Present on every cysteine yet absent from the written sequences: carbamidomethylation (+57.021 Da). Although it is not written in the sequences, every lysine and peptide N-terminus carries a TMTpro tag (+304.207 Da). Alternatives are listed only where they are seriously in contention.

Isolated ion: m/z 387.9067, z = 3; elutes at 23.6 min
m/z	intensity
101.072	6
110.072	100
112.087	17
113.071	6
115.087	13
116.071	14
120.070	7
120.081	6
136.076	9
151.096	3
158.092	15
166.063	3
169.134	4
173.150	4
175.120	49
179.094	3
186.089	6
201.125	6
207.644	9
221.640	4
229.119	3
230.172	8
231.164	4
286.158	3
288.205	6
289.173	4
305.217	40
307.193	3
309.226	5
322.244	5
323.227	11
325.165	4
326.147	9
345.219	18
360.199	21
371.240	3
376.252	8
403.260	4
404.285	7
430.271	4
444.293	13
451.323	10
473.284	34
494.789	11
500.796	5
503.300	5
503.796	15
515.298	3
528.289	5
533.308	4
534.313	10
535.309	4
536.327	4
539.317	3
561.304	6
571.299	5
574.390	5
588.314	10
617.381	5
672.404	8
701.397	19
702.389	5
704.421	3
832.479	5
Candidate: RLDLGQR, probability 99%
PTMs: only the fixed ones; Elemental formula: C43[13C]7H89N15[15N]2O14; Error: +2.8 ppm; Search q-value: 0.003; Stretches of unproven order: none
Ions assigned: 175.120 is y1, 360.199 is y3, 473.284 is y4, 588.314 is y5, 701.397 is y6, 231.164 is b1(2+), 345.219 is b3(2+), 430.271 is b5(2+), 158.092 is y1-17, 672.404 is b3-17, 101.072 is immonium Q, 112.087 is immonium R-17, 305.217 is whole tag

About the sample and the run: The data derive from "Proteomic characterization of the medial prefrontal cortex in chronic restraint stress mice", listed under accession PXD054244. Sample origin: Mus musculus. Proteins were proteolysed with trypsin. The data come from Orbitrap Fusion Lumos.